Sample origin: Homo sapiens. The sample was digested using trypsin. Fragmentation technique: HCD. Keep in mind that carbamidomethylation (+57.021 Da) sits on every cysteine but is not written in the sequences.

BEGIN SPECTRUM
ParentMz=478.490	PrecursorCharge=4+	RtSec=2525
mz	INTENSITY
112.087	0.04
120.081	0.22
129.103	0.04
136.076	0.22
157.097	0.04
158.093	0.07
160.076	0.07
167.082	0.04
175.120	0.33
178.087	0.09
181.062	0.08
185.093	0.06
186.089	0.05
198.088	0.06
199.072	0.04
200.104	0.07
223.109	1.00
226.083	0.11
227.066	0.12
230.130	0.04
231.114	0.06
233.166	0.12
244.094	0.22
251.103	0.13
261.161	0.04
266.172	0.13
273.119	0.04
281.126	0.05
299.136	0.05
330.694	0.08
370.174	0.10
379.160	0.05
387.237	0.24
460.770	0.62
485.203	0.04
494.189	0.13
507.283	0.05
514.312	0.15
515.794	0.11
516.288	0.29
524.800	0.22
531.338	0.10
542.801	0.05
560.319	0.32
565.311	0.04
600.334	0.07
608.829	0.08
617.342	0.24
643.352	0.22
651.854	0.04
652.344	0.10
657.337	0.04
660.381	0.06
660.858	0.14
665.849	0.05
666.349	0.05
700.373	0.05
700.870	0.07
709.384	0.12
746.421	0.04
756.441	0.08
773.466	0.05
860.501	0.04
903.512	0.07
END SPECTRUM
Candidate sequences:
#1 SYQDPSNAQFLESIRR 99%
Formula: C82H127N25O28
Monoisotopic mass: 1909.9282 Da
Cleavages seen: 12 of 15
Neutral mass: 1909.931 Da
Fragment assignments: 112.087 immonium R-NH3, 120.081 immonium F, 136.076 immonium Y, 157.097 internal-PS-CO, 158.093 y1-NH3, 167.082 internal-PS-H2O, 175.120 y1, 185.093 internal-PS, 186.089 internal-NA, 200.104 internal-AQ, 223.109 a2, 233.166 internal-FL-CO, 244.094 internal-QD, 251.103 b2, 261.161 internal-FL, 266.172 y4++, 273.119 internal-SNA, 281.126 internal-PSN-H2O, 299.136 internal-PSN, 330.694 y5++, 370.174 internal-PSNA, 379.160 b3, 387.237 y6++, 460.770 y7++, 494.189 b4, 514.312 y4-NH3, 515.794 y8-H2O++, 516.288 y8-NH3++, 524.800 y8++, 531.338 y4, 560.319 y9++, 608.829 y10-NH3++, 617.342 y10++, 643.352 y5-NH3, 651.854 y11-H2O++, 652.344 y11-NH3++, 660.381 y5, 660.858 y11++, 700.373 y12-H2O++, 700.870 y12-NH3++, 709.384 y12++, 756.441 y6-NH3, 773.466 y6, 903.512 y7-NH3